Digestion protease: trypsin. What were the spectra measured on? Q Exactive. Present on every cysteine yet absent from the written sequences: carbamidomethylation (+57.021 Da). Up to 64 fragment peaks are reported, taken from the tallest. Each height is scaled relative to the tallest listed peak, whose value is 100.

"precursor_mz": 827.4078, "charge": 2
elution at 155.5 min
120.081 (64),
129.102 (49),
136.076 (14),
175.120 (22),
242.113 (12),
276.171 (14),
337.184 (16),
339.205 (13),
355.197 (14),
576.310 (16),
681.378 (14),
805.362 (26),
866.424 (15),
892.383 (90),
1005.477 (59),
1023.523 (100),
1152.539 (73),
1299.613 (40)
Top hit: SGPLFFISGVEANCR
P(correct): 99%
Modifications: only the fixed ones; Matched intensity: 64%; Bonds covered: 7 of 14; Protein match: Cold acclimation induced protein (SHCRBa_025_L09_R_240, A0A059Q172); Position in protein: 102-116; Residues whose order the peaks leave open: S1-P3, G9-C14
Fragment matches: 175.120 (y1) | 805.362 (y7) | 892.383 (y8) | 1005.477 (y9) | 1152.539 (y10) | 1299.613 (y11) | 242.113 (b3) | 355.197 (b4) | 337.184 (b4-H2O) | 120.081 (immonium F)